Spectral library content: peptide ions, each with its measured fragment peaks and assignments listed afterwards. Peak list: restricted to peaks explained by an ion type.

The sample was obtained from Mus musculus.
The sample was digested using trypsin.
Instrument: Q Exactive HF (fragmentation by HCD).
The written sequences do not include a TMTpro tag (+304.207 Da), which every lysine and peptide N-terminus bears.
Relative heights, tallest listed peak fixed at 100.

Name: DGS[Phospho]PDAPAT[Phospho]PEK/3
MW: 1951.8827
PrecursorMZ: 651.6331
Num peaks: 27
141.102 18 AP-CO internal
169.097 21 AP internal
199.108 12 PE-CO internal
209.092 7 PE-H2O internal
213.087 6 PD internal
227.103 9 PE internal
305.215 19 whole tag
330.206 6 y3-H2O²⁺
339.212 36 y3²⁺
350.111 25 PAT[Phospho] internal
380.730 45 y4-H3PO4²⁺
416.249 12 y5-H3PO4²⁺
420.242 26 b1
451.320 100 y1
464.775 7 y6-H3PO4²⁺
477.263 7 b2
513.764 6 y6²⁺
546.285 62 b3-H3PO4
562.353 16 y2-H2O
580.363 46 y2
677.416 80 y3
758.365 63 b5-H3PO4
760.453 15 y4-H3PO4
829.403 31 b6-H3PO4
831.491 8 y5-H3PO4
856.343 19 b5
927.380 7 b6
Probability correct: 0.99

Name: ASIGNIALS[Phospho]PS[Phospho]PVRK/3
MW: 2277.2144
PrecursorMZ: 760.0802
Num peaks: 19
305.215 41 whole tag
348.257 32 a1
376.252 35 b1
402.275 48 y4²⁺
445.273 8 b2-H2O
451.320 47 y1
463.284 46 b2
485.312 100 y6-H3PO4²⁺
548.374 13 a3
576.368 24 b3
633.390 12 b4
747.433 69 b5
803.542 18 y4
832.522 9 a6
860.518 32 b6
913.546 8 b7-H2O
931.557 24 b7
969.618 14 y6-H3PO4
1113.657 18 b9-H3PO4
Probability correct: 0.99